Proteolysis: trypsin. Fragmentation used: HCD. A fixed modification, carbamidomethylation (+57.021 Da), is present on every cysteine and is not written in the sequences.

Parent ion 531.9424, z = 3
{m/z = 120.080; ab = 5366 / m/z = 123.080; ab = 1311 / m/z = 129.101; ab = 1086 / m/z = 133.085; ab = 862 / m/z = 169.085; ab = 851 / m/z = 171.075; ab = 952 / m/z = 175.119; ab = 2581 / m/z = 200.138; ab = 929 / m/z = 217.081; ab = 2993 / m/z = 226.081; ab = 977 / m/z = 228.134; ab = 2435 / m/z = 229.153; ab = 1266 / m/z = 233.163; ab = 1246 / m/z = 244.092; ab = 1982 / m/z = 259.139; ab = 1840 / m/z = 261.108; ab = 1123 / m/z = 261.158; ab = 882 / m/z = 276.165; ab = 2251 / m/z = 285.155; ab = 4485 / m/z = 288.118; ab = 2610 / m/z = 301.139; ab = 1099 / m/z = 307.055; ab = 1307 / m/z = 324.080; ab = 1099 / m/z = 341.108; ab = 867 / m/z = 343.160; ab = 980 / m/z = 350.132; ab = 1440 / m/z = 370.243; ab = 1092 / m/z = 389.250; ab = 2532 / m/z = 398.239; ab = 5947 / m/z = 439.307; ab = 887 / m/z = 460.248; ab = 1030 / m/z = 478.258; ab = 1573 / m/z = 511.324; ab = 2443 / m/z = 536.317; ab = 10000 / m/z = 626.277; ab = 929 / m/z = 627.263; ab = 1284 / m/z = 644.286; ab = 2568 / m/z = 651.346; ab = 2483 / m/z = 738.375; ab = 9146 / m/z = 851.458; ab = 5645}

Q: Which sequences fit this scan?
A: TDALNEVISDFITR
P(correct): 99%

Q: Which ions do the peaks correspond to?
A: 175.119 [y1], 276.165 [y2], 389.250 [y3], 536.317 [y4], 651.346 [y5], 738.375 [y6], 851.458 [y7], 217.081 [b2], 288.118 [b3], 644.286 [b6], 259.139 [y2-NH3], 626.277 [b6-H2O], 627.263 [b6-NH3], 200.138 [int LN-CO], 226.081 [int NE-H2O], 228.134 [int LN], 233.163 [int FI-CO], 244.092 [int NE], 261.158 [int FI], 343.160 [int NEV], 350.132 [int SDF], 120.080 [F immonium]

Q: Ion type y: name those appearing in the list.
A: y1, y2, y3, y4, y5, y6 and y7.